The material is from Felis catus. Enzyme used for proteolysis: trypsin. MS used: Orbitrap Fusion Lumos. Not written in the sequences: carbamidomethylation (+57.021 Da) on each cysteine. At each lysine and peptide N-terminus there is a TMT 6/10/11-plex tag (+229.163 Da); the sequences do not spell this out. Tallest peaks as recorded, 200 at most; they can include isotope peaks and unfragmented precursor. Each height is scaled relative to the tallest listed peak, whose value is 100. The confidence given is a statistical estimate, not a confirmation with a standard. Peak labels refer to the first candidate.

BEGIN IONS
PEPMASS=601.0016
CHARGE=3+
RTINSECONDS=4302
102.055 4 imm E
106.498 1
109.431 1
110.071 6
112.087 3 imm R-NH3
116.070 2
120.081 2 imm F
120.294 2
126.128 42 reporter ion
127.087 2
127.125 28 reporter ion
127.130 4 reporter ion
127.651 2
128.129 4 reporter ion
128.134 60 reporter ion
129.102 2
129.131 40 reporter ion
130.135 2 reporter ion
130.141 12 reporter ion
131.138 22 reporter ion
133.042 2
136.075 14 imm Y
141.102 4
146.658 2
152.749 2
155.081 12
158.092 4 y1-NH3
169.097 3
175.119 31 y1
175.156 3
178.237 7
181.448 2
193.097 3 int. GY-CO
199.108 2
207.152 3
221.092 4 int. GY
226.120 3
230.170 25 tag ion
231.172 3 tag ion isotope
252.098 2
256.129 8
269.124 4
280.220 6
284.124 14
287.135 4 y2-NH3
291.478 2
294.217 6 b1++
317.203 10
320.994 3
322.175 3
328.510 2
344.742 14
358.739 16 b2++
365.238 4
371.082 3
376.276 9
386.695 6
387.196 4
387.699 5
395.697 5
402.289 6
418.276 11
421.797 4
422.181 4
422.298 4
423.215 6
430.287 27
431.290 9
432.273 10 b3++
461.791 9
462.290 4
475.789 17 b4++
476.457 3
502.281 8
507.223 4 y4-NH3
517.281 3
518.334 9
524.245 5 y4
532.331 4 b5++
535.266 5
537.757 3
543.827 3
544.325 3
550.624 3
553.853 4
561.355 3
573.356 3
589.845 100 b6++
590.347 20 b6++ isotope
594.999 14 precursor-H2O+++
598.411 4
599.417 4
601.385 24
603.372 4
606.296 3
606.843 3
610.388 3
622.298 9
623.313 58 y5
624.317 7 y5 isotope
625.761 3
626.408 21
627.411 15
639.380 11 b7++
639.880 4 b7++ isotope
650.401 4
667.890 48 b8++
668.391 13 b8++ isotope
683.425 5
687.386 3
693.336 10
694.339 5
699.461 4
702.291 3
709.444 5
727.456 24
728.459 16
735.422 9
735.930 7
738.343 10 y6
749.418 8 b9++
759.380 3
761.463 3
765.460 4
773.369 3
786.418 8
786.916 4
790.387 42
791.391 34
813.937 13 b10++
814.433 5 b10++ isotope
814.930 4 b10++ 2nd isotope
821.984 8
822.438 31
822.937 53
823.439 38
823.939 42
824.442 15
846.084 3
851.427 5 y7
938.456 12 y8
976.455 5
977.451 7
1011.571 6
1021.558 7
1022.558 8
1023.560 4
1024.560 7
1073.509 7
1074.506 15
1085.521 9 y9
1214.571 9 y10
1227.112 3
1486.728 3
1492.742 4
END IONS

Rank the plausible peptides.
KEFSIDVGYER, 99%

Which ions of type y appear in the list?
y1, y4, y5, y6, y7, y8, y9 and y10.